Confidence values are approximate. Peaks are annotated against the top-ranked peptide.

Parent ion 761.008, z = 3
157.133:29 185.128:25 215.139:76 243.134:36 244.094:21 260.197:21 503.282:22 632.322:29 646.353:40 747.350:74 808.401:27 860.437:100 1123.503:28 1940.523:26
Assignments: y(2) +LK 260.197 | y(4) +DQ 503.282 | y(5) +E 632.322 | y(6) +D 747.350 | y(7) +L 860.437 | b(2) +LE 243.134 | a(2) 215.139 | internal DQ 244.094
Ranked matches:
  LESGTVDQSDQNM(ox)LDEDQLK	high
Calculated monoisotopic mass: 2280.0064 Da | Explained intensity: 68% | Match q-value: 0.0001 | Observed mass: 2280.002 Da | Residues the ladder does not order: L1-E2, S3-M13, D17-Q18, L19-K20

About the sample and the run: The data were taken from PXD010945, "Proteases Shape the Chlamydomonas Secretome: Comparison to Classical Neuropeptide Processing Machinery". This one is from Chlamydomonas reinhardtii. Conditions of this sample: material: soluble secretome of mating gametes; extract: SDS-PAGE gel slice, tryptic digest. The protein sample was treated with trypsin for digestion. The instrument in this experiment was Orbitrap Fusion.